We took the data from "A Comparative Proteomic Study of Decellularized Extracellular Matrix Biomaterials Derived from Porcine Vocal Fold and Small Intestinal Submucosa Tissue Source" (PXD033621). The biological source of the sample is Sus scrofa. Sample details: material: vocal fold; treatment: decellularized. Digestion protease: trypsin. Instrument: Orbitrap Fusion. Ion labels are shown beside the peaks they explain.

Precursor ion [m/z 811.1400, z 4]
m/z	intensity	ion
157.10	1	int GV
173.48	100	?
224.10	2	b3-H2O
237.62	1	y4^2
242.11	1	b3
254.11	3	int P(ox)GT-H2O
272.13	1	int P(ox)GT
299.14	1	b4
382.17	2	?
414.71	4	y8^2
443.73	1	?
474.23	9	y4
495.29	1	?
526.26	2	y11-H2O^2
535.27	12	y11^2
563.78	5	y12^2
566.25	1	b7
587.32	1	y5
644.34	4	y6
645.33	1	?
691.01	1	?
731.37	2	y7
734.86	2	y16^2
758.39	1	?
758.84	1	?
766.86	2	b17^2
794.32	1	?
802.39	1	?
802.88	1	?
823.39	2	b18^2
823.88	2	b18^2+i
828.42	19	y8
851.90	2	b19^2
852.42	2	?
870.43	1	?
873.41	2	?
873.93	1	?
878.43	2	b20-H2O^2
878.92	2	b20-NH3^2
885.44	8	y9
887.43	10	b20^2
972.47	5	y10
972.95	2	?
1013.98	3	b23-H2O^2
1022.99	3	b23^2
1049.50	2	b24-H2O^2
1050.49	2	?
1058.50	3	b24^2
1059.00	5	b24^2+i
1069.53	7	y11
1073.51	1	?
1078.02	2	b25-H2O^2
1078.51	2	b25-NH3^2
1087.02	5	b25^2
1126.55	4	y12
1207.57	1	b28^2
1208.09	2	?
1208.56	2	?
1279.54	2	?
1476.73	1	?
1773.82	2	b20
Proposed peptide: GPSGPP(ox)GPDGNKGEP(ox)GVLGAP(ox)GTAGPSGPSGLP(ox)GER
Confidence: doubtful, 35%
Alternative assignments: GPSGPP(ox)GP(ox)DGNKGEPGVLGAP(ox)GTAGPSGPSGLP(ox)GER (doubtful, 30%); GPSGP(ox)P(ox)GPDGNKGEPGVLGAP(ox)GTAGPSGPSGLP(ox)GER (doubtful, 10%)
Too few site-determining ions to place the modification firmly.